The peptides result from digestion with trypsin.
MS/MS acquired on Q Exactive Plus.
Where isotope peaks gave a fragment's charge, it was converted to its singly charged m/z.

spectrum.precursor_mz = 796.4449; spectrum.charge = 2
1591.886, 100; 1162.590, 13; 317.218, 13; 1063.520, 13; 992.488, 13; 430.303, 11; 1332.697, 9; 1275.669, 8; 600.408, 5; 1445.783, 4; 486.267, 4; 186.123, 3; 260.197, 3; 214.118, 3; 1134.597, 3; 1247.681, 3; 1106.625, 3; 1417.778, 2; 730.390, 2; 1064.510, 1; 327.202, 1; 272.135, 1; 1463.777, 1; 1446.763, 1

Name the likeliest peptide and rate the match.
RDLTPFFDAVIGLK
Conf.: very high

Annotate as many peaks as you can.
| m/z | ion |
|---|---|
| 1591.89 | p |
| 1162.59 | b(10) |
| 317.22 | y(3) |
| 1063.52 | b(9) |
| 992.49 | b(8) |
| 430.30 | y(4) |
| 1332.70 | b(12) |
| 1275.67 | b(11) |
| 600.41 | y(6) |
| 1445.78 | b(13) |
| 486.27 | b(4) |
| 260.20 | y(2) |
| 1134.60 | a(10) |
| 1247.68 | a(11) |
| 1106.63 | y(10) |
| 1417.78 | y(13)-H2O |
| 730.39 | b(6) |
| 272.14 | b(2) |

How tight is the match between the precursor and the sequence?
The theoretical m/z is 796.4458, which gives an error of -1.1 ppm.

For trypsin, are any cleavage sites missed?
1 skipped, after R1.

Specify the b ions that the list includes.
b2, b4, b6, b8, b9, b10, b11, b12 and b13.